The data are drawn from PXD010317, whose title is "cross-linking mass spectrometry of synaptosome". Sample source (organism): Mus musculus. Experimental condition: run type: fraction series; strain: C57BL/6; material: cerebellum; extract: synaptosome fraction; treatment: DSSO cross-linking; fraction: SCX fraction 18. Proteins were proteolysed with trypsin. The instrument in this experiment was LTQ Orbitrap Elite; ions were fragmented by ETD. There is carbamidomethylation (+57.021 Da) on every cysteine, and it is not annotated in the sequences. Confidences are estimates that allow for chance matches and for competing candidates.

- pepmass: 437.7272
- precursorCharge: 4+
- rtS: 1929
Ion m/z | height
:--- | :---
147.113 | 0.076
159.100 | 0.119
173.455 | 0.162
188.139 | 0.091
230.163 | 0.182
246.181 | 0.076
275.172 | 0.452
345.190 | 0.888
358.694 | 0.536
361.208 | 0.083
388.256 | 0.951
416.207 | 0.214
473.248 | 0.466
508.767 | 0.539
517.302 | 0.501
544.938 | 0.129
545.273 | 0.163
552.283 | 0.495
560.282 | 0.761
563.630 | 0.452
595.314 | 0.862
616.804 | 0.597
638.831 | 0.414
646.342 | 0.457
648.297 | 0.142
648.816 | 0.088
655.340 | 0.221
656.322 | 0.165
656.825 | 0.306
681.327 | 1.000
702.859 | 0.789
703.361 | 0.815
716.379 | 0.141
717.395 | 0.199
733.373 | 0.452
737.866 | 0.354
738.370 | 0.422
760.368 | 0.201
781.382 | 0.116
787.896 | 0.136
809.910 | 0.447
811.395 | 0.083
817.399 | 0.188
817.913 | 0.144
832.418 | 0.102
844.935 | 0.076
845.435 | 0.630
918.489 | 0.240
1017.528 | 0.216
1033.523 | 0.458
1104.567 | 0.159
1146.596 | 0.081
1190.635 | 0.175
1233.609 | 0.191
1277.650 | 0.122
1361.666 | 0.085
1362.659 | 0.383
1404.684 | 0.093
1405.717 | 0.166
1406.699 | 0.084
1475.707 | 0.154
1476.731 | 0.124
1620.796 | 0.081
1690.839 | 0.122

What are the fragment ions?
y1 = 147.11, y2 = 246.18, y3 = 361.21, z2 = 230.16, z3 = 345.19, z4 = 473.25, z5 = 560.28, z6 = 716.38, z6(2+) = 358.69, z7(2+) = 416.21, z9(2+) = 508.77, z10(2+) = 552.28, z11(2+) = 616.80, z12(2+) = 681.33, z13(2+) = 737.87, z14(2+) = 781.38, z15(3+) = 544.94, c2 = 188.14, c3 = 275.17, c4 = 388.26, c5 = 517.30, c6 = 646.34, c7 = 733.37, c9 = 918.49, c10 = 1033.52, c11(2+) = 595.31, c12(2+) = 638.83, c13(2+) = 702.86, c14(2+) = 760.37, c15(2+) = 809.91, z6+1 = 717.40, z7+1 = 832.42, z9+1 = 1017.53, z10+1 = 1104.57, z11+1 = 1233.61, z12+1 = 1362.66, z15(3+)+i = 545.27, c13(2+)+i = 703.36, z13(2+)+i = 738.37

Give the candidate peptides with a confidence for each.
VASLEESKGDRSQDVK, firm

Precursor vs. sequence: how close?
The expected m/z is 437.7260, making the error +2.8 ppm.